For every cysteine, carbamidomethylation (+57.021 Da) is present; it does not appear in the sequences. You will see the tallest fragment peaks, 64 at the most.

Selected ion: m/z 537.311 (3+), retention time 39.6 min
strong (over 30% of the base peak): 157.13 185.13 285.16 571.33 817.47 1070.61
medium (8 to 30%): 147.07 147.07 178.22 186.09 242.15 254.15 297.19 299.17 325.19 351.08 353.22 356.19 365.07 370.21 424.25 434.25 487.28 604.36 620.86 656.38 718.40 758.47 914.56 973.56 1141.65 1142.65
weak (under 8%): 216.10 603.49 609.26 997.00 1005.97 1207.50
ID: ALNAVAPGVVNAVMKR
Probability correct: 0.99
Modifications: none; Chemical formula: C70H124N22O19S; Intensity explained: 75%; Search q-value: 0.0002; Protein: Short-chain dehydrogenase/reductase SDR (MSMEI_1041, I7G2Y6); Location: 272-287; Order taken from the database: A1-L2, G8-V9, A12-V13, M14-R16
Assigned peaks:
434.25,y(3)+
604.36,y(5)+
718.40,y(6)+
817.47,y(7)+
973.56,y(9)+
487.28,y(9)++
1070.61,y(10)+
1141.65,y(11)+
571.33,y(11)++
620.86,y(12)++
656.38,y(13)++
185.13,b(2)+
299.17,b(3)+
370.21,b(4)+
157.13,a(2)+
186.09,int NA
242.15,int AVA
254.15,int PGV
285.16,int NAV
325.19,int VAPG
353.22,int PGVV
356.19,int NAVA
1142.65,y(11)+ M+1

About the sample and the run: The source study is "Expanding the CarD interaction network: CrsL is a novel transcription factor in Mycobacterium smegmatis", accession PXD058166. The sample originates from Mycolicibacterium smegmatis. Anti-FLAG M2 resin immunoprecipitation from lysates, elution with 3x FLAG peptide, tryptic digestion; nanoLC on Acclaim PepMap100 50 cm column coupled to Orbitrap Fusion Lumos, label-free. Experimental condition: material: cells; genotype: wild type (untagged); time: stationary phase (24 h); medium: Middlebrook 7H9 with 0.2% glycerol and 0.05% Tween 80; extract: anti-FLAG immunoprecipitation eluate. Digest: trypsin. Which instrument and fragmentation? Orbitrap Fusion Lumos and HCD.